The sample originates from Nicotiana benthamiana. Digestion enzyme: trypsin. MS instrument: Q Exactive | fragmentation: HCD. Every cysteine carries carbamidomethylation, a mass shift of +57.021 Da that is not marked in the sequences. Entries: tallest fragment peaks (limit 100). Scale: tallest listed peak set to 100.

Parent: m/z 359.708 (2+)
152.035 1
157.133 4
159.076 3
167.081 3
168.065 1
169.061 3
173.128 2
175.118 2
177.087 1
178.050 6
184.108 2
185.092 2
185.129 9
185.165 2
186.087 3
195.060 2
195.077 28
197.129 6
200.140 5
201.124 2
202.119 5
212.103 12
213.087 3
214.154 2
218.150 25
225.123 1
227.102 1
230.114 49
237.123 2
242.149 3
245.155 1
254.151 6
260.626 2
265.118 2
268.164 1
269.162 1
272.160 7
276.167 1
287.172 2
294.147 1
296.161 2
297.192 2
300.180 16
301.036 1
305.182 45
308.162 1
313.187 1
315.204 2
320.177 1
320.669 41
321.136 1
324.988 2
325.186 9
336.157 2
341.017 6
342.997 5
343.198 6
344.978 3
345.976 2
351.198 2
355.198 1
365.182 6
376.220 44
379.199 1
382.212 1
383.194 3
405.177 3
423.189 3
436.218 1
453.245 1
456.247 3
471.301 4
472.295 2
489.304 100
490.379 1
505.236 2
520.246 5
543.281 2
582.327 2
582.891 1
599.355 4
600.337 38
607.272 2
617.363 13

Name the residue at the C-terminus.
K, lysine.

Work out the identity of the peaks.
218.150,y2 +AK
305.182,y3 +S
376.220,y4 +A
489.304,y5 +L
245.155,y5++
617.363,y6 +Q
230.114,b2 +TQ
343.198,b3 +L
200.140,y2-H2O
201.124,y2-NH3
287.172,y3-H2O
599.355,y6-H2O
600.337,y6-NH3
300.180,y6-H2O++
212.103,b2-H2O
213.087,b2-NH3
325.186,b3-H2O
202.119,a2
315.204,a3
351.198,p-NH3++
157.133,int. LA-CO
159.076,int. AS
185.129,int. LA
214.154,int. QL-CO
242.149,int. QL
254.151,int. LAS-H2O
272.160,int. LAS
313.187,int. QLA

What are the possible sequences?
TQLASAK - almost certain

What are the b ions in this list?
b2 and b3.

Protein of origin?
5-methyltetrahydropteroyltriglutamate--homocysteine S-methyltransferase (LOC104249971, A0A1U7YNZ6, Nicotiana sylvestris), residues 759 to 765; the same sequence is also encoded elsewhere (other genes: 7).

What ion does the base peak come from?
At m/z 489.304 the ion is y5, which denotes the last 5 residues (LASAK), charge 1+.

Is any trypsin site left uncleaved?
No site was missed.